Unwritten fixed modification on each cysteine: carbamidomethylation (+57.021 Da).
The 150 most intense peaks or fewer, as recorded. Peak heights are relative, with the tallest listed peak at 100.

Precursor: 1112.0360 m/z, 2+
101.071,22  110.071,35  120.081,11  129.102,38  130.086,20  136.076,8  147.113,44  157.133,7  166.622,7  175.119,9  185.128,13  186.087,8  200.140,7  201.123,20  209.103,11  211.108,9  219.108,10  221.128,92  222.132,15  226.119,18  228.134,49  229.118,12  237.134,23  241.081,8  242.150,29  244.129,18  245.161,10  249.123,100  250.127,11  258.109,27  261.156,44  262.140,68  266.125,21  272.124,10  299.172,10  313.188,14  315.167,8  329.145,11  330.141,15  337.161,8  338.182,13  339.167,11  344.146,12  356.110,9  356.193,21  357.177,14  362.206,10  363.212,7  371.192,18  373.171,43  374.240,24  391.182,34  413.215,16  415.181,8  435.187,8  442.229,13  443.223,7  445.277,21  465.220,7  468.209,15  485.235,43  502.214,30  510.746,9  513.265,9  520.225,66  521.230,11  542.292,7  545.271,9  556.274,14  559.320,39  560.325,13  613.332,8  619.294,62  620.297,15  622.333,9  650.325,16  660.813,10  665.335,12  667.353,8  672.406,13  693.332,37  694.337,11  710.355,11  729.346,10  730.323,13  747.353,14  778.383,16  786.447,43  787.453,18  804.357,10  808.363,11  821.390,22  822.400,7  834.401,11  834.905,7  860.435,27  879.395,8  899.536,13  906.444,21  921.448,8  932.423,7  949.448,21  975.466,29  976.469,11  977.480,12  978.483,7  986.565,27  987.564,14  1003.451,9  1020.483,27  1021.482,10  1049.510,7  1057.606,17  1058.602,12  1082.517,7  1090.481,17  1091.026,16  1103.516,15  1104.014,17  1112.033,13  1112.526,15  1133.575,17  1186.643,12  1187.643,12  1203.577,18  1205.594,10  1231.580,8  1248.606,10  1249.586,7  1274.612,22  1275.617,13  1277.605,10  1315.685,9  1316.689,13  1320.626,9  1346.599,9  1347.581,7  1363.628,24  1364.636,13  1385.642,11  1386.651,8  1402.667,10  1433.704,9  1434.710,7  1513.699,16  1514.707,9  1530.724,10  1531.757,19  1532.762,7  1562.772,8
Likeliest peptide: (carb)-ALQEAHQQALDDLQVEEDK - 99%
PTMs: carbamylation on the N-terminus
Elemental formula: C92H147N27O37
Theoretical neutral mass: 2222.0451 Da
Backbone bonds with an ion: 17 of 18
From protein: Myosin-6 (MYH6, P13533)
Location: 1000-1018
Taxon: Homo sapiens
Observed mass: 2222.057 Da
Residues the ladder does not order: A1-L2
Annotation: imm(Q) = 101.071, imm(H) = 110.071, y1-H2O = 129.102, y1-NH3 = 130.086, y1 = 147.113, internal AL-CO = 157.133, internal AL = 185.128, a2 = 200.140, internal LD-CO = 201.123, internal AH = 209.103, b2 = 228.134, internal LD = 229.118, internal LQ = 242.150, y2-H2O = 244.129, internal QE = 258.109, y2 = 262.140, internal HQ = 266.125, internal QAL = 313.188, internal QEA = 329.145, internal AHQ = 337.161, b3-H2O = 338.182, b3-NH3 = 339.167, internal LDD = 344.146, b3 = 356.193, internal DLQ = 357.177, internal LQE = 371.192, y3-H2O = 373.171, y3 = 391.182, internal ALDD = 415.181, internal LQEA = 442.229, internal AHQQ = 465.220, b4-NH3 = 468.209, b4 = 485.235, y4-H2O = 502.214, b9(2+) = 510.746, y4 = 520.225, y4 iso1 = 521.230, b5 = 556.274, y5 = 619.294, y5 iso1 = 620.297, a6 = 665.335, b6 = 693.332, b6 iso1 = 694.337, y6-H2O = 729.346, y6-NH3 = 730.323, y6 = 747.353, b7-NH3 = 804.357, b7 = 821.390, b7 iso1 = 822.400, y14(2+) = 834.401, y14(2+) iso1 = 834.905, y7 = 860.435, a8 = 921.448, b8-NH3 = 932.423, b8 = 949.448, y8 = 975.466, y8 iso1 = 976.469, y8 iso2 = 977.480, y8 iso3 = 978.483, b9-NH3 = 1003.451, b9 = 1020.483, b9 iso1 = 1021.482, y9 = 1090.481, parent-NH3(2+) = 1103.516, parent-NH3(2+) iso1 = 1104.014, parent(2+) = 1112.033, parent(2+) iso1 = 1112.526, b10 = 1133.575, y10 = 1203.577, b11-NH3 = 1231.580, b11 = 1248.606, y11 = 1274.612, y11 iso1 = 1275.617, b12-NH3 = 1346.599, b12 = 1363.628, b12 iso1 = 1364.636, y12-NH3 = 1385.642, y12-NH3 iso1 = 1386.651, y12 = 1402.667, y13-NH3 = 1513.699, y13-NH3 iso1 = 1514.707, y13 = 1530.724

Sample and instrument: Sampled organism(s): Homo sapiens. Experimental condition: clinical group: histologically normal; time: adult; material: heart; extract: basic reversed-phase peptide fractionation; method: basic reversed-phase fractionation, LTQ Orbitrap Velos; fraction: 09. The digesting enzyme was trypsin. Fragmentation used: HCD.